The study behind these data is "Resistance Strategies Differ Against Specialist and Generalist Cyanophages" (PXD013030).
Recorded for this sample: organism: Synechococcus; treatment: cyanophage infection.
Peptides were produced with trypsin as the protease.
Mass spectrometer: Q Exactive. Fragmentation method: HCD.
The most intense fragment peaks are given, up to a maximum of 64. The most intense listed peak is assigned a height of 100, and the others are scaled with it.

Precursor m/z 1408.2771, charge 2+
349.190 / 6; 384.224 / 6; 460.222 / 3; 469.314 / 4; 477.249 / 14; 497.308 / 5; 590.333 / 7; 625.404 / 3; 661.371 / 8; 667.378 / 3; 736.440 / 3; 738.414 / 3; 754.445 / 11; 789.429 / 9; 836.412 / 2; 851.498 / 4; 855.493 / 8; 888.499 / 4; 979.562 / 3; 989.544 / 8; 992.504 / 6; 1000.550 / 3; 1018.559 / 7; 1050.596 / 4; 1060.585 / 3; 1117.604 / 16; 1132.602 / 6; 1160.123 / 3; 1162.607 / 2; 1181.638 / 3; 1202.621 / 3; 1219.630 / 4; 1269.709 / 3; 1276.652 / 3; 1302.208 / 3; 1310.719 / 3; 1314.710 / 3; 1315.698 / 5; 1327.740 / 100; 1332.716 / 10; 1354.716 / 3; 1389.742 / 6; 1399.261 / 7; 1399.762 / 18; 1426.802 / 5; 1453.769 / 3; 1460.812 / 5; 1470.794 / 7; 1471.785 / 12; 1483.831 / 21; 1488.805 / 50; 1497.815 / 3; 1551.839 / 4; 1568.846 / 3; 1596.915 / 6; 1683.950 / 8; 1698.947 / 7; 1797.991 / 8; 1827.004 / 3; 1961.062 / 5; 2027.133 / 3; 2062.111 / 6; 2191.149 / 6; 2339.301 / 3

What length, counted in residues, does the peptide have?
Residue count: 27.

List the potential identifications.
VLNGLKETYNSLGVPIGATVQAIQAMK
Estimated confidence: secure, 99%

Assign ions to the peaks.
y3 349.190
b4 384.224
y4-NH3 460.222
a5 469.314
y4 477.249
b5 497.308
y5 590.333
b6 625.404
y6 661.371
b7-H2O 736.440
b7 754.445
y7 789.429
b8 855.493
y8 888.499
y9 989.544
b9-H2O 1000.550
b9 1018.559
y10 1060.585
y11 1117.604
b10 1132.602
y22++ 1160.123
b11 1219.630
b25++ 1269.709
y25++ 1302.208
y13-NH3 1310.719
b12-H2O 1314.710
b12-NH3 1315.698
y13 1327.740
b12 1332.716
b13 1389.742
precursor-H2O++ 1399.261
precursor-NH3++ 1399.762
y14 1426.802
a14 1460.812
b14-H2O 1470.794
b14-NH3 1471.785
y15 1483.831
b14 1488.805
b15-NH3 1568.846
y16 1596.915
y17 1683.950
b16 1698.947
y18 1797.991
b18 1827.004
y19 1961.062
b20 2027.133
y20 2062.111
y21 2191.149
b23 2339.301

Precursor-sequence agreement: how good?
Against the calculated m/z of 1408.2730, the error is +2.9 ppm.

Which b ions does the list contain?
b4, b5, b6, b7, b8, b9, b10, b11, b12, b13, b14, b16, b18, b20, b23 and b25.

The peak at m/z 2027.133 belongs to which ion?
What appears at m/z 2027.133 is b20, namely the first 20 residues (VLNGLKETYNSLGVPIGATV), charge 1+.